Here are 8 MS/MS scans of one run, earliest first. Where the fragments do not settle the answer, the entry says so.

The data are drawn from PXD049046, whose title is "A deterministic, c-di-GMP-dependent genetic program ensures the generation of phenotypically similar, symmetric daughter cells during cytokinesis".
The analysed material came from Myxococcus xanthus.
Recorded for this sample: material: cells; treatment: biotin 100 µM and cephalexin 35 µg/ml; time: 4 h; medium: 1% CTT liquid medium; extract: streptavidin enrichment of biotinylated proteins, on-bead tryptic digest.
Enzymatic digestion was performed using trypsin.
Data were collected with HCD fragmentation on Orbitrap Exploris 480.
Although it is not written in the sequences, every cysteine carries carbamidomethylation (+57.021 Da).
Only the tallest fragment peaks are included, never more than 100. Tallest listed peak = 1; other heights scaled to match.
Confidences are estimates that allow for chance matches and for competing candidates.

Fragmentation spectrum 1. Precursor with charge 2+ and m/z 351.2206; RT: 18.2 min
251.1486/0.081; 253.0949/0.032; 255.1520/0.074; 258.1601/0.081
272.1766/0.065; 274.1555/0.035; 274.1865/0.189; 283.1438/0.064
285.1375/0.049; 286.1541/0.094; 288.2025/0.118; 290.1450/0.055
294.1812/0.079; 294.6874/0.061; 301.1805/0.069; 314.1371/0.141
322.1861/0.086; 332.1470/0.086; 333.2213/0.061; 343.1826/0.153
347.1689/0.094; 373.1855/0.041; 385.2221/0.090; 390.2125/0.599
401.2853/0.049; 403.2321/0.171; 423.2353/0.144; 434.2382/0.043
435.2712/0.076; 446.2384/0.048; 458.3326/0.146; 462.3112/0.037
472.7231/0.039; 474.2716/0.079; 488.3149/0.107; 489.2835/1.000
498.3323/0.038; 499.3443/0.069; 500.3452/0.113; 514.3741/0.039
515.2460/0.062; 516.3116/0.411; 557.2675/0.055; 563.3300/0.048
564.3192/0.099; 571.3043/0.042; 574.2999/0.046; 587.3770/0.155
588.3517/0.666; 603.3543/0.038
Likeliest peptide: no confident match

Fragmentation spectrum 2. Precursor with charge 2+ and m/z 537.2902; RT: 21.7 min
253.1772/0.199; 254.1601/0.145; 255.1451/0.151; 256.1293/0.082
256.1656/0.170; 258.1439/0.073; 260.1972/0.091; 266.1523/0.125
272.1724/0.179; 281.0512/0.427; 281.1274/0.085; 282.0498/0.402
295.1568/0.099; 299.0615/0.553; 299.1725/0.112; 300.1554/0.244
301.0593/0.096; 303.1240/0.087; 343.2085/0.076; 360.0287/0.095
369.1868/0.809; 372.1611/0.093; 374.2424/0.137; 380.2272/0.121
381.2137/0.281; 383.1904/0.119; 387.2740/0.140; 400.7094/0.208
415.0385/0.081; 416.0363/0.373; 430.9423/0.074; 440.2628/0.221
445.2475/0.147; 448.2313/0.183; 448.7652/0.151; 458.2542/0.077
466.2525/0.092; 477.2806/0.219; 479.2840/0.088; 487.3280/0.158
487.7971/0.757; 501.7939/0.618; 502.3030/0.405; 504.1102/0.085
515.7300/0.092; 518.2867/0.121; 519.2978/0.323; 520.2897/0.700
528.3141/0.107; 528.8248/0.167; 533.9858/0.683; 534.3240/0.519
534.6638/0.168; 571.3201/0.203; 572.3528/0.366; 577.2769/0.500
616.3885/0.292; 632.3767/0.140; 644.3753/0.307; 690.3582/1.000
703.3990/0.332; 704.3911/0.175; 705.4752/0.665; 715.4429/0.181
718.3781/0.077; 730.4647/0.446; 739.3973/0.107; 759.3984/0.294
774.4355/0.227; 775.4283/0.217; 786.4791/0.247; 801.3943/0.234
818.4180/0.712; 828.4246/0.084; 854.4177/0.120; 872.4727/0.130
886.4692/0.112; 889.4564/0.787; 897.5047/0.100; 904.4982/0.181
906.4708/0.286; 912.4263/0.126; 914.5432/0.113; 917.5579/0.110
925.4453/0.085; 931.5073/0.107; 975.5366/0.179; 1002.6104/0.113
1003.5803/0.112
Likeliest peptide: no reliable match

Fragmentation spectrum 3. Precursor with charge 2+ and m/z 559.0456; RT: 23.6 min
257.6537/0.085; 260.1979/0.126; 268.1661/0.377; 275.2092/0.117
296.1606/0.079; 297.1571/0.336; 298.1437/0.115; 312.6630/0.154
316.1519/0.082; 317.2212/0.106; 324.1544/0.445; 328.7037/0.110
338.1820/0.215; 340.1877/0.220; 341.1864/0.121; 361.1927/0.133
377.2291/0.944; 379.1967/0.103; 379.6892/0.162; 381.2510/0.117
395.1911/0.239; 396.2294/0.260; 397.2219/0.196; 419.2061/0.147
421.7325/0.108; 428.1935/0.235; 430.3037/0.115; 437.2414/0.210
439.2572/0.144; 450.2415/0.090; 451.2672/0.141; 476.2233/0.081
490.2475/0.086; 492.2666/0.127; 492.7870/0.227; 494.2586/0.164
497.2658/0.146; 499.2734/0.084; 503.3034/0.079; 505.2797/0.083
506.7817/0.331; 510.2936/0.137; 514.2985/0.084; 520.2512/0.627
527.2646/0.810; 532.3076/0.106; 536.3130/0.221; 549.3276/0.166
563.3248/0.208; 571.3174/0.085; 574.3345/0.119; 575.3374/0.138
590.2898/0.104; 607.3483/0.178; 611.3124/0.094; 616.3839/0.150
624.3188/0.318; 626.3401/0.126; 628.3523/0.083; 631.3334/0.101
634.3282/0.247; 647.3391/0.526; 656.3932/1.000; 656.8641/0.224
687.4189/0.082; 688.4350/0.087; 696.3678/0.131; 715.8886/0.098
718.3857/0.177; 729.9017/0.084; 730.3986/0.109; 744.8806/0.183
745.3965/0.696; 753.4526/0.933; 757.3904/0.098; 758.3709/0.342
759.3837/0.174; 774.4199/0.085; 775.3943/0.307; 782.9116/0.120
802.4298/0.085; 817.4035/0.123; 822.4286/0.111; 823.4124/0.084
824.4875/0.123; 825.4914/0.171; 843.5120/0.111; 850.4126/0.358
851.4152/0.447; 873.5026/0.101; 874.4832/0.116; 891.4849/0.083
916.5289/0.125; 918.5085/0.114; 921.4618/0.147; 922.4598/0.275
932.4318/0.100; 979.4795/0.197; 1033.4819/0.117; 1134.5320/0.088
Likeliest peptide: unidentified
Some peaks fit a peptide that may have been co-isolated: VPAQMPPEAPPELVAK (3+, m/z 558.63): b3 = 268.1661 | y3 = 317.2212 | y4 = 430.3037 | b5 = 527.2646 | b6 = 624.3188 | y6 = 656.3932 | y7 = 753.4526 | y8 = 824.4875 | b8 = 850.4126

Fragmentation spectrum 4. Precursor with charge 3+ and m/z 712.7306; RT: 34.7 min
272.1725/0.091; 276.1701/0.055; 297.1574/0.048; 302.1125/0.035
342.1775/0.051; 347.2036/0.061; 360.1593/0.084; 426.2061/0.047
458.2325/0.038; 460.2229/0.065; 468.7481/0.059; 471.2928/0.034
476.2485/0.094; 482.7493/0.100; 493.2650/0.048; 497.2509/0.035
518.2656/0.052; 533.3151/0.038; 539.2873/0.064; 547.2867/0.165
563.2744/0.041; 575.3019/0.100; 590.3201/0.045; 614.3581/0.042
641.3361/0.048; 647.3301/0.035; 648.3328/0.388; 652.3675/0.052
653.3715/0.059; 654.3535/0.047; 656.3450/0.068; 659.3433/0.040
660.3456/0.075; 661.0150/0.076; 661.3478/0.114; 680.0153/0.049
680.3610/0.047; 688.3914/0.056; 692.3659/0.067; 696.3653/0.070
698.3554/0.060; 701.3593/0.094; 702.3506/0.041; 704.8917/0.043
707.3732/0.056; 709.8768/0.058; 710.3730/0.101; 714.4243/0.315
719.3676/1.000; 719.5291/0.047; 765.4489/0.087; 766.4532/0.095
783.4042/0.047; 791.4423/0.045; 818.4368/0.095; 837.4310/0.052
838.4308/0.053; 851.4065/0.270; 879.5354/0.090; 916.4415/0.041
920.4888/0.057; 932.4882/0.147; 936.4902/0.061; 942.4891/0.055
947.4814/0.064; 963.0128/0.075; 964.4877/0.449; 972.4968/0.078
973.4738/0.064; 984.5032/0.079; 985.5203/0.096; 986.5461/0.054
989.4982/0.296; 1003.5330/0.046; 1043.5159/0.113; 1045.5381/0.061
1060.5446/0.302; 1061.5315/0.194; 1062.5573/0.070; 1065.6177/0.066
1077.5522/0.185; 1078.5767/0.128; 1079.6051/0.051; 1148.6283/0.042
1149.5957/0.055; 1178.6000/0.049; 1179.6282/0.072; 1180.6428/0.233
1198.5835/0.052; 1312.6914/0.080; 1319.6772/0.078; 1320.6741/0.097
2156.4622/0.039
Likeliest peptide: no reliable match
Some peaks fit a peptide that may have been co-isolated: KNFQGFELIAGNVATAEATR (3+, m/z 713.04): y3 = 347.2036 | y4 = 476.2485 | y5 = 547.2867 | y6 = 648.3328 | y7 = 719.3676 | y8 = 818.4368 | b7 = 851.4065 | b8 = 964.4877 | y10 = 989.4982 | y11 = 1060.5446 | b12 = 1319.6772

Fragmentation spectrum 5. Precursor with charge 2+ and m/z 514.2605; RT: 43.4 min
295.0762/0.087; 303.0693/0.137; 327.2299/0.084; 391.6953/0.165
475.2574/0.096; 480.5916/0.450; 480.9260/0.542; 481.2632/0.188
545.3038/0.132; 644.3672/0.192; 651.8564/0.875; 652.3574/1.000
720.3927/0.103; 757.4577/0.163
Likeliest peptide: unknown

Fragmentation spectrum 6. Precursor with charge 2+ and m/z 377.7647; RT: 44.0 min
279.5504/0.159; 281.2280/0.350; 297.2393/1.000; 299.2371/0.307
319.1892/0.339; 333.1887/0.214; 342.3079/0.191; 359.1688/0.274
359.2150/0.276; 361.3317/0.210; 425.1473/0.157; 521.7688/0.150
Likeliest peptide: no confident match

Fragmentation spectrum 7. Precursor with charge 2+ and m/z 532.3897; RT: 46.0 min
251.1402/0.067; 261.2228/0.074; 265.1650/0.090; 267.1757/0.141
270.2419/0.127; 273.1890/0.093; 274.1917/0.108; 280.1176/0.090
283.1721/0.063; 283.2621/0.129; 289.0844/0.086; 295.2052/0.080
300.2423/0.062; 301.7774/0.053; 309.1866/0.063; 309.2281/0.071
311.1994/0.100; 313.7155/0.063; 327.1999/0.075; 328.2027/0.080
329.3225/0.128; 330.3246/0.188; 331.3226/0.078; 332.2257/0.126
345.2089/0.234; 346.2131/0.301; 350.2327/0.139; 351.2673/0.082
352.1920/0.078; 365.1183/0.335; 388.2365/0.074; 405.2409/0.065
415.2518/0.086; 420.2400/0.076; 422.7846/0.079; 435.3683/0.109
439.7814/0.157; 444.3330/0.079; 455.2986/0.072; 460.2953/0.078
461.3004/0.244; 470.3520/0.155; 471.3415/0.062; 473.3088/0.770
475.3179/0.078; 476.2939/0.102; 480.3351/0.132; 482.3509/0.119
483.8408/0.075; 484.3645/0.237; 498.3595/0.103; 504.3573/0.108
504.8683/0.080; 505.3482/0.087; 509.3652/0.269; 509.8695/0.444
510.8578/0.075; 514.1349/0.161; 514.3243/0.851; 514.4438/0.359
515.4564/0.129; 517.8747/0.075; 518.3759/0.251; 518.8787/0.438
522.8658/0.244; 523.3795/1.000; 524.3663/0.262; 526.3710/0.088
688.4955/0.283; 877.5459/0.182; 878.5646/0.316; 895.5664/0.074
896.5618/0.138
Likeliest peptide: unassigned

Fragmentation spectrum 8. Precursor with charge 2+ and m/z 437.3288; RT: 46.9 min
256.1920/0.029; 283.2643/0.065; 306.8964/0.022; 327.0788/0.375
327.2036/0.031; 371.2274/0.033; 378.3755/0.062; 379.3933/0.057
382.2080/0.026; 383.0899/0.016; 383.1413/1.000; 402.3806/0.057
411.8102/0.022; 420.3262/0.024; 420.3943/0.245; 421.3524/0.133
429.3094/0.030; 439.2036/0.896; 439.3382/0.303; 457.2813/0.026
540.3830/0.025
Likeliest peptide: unidentified